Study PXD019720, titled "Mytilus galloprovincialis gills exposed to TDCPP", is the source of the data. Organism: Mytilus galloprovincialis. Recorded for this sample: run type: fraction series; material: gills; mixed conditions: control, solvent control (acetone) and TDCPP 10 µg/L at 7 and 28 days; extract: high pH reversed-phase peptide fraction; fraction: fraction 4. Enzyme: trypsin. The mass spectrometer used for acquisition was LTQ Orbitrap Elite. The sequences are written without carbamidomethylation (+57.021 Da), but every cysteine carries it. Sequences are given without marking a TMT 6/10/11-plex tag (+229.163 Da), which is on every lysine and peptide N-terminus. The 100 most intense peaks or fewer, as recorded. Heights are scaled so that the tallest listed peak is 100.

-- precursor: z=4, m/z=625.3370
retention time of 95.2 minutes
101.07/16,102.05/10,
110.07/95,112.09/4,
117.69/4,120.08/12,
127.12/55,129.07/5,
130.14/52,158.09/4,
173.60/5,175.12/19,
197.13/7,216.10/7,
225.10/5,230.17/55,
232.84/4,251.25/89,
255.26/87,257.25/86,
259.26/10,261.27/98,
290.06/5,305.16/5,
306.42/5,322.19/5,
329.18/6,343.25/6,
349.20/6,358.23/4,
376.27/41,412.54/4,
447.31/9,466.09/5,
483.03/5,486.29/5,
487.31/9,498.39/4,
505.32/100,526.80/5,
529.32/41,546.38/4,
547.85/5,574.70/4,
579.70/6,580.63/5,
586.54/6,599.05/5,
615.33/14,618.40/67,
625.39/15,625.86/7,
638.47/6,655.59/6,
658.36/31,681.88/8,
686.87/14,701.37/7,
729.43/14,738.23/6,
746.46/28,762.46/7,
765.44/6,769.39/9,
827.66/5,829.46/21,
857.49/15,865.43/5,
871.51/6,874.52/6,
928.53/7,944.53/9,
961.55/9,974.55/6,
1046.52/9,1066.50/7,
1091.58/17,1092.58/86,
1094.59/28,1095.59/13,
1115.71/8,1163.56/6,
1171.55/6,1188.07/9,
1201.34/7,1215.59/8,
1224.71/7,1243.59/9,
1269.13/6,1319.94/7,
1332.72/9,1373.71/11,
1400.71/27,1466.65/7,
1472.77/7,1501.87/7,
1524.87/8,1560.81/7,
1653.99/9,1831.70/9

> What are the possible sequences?
LADELRSEQEHSQQIEK
Match probability: 99%

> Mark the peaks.
101.07 -> Imm-Q, 102.05 -> Imm-E, 110.07 -> Imm-H, 112.09 -> Imm-R-NH3, 127.12 -> tag reporter, 130.14 -> tag reporter, 230.17 -> whole tag, 343.25 -> b1, 376.27 -> y1, 487.31 -> y2-H2O, 505.32 -> y2, 529.32 -> b3, 618.40 -> y3, 658.36 -> b4, 729.43 -> y4-NH3, 746.46 -> y4, 769.39 -> b11(2+), 857.49 -> y5-NH3, 874.52 -> y5, 944.53 -> y6-NH3, 961.55 -> y6, 1400.71 -> b10

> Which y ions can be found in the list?
y1, y2, y3, y4, y5 and y6.

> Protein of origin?
Myosin heavy chain (MHC, Q9U0S7), residues 1529 to 1545 (other genes whose proteins hold it: 1).